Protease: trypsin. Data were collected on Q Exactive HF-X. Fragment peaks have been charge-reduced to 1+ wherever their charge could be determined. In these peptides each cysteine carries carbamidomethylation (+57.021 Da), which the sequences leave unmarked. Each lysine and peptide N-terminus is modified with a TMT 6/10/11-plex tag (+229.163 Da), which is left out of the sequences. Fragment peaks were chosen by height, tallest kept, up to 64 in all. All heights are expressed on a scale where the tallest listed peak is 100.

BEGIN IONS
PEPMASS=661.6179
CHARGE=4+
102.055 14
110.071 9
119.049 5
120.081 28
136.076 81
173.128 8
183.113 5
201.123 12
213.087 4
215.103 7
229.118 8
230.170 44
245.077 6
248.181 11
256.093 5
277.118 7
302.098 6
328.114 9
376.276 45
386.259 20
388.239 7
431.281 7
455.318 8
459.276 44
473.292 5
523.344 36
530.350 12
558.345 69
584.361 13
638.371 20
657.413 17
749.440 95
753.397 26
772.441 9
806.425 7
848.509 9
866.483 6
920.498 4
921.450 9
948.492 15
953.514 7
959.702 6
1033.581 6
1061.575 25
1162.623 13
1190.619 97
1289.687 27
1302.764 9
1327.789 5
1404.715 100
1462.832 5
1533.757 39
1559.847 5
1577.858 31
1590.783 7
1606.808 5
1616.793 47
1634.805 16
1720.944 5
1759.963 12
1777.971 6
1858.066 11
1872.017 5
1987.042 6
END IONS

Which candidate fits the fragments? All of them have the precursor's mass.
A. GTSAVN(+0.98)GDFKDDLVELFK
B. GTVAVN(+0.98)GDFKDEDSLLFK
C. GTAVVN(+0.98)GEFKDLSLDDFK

C
Compare the matched b and y ions: 3 for A, 8 for B and 16 for C.

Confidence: high
Fragment assignments: 558.345 b4 | 376.276 y1 | 459.276 b3 | 230.170 intact tag | 523.344 y2 | 1577.858 b11 | 120.081 immonium F | 753.397 y4 | 638.371 y3 | 657.413 b5 | 102.055 immonium E | 530.350 a4 | 1759.963 b13-H2O | 772.441 b6 | 431.281 a3 | 388.239 b2 | 953.514 y6 | 1987.042 y13 | 302.098 internal N(+0.98)GE | 1777.971 b13 | 866.483 y5 | 1559.847 b11-H2O | 1462.832 b10 | 1872.017 y12